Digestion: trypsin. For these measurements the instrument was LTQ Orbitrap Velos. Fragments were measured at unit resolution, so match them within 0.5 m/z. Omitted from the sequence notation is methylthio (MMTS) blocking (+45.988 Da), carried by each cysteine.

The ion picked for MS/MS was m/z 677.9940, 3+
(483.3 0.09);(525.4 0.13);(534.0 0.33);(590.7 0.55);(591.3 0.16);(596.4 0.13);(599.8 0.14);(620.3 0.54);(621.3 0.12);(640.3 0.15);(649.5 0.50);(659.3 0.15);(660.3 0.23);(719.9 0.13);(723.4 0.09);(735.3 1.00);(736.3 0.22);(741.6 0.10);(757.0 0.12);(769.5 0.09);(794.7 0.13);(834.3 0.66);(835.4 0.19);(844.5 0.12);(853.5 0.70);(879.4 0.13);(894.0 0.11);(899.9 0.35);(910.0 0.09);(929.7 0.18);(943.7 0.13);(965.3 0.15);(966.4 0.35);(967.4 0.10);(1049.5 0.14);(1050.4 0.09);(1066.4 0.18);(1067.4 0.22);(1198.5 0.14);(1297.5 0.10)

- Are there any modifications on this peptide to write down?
  No, there is none to report.

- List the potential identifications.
  VNIPQDWITMVDPCVQK
P(correct): 0.99

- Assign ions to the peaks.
  620.3 y5+, 735.3 y6+, 834.3 y7+, 965.3 y8+, 483.3 y8++, 1066.4 y9+, 910.0 y15++, 966.4 b8+, 1067.4 b9+, 1198.5 b10+, 599.8 b10++, 1297.5 b11+, 649.5 b11++, 879.4 b15++, 943.7 b16++, 844.5 y14-H2O++, 640.3 b11-H2O++, 525.4 b9-H2O++ or y9-NH3++, 534.0 y9++ or b9++, 590.7 y10++ or b10-H2O++, 853.5 y14++ or b7+, 1049.5 b9-H2O+ or y9-NH3+, 621.3 y5+ 13C, 736.3 y6+ 13C, 967.4 b8+ 13C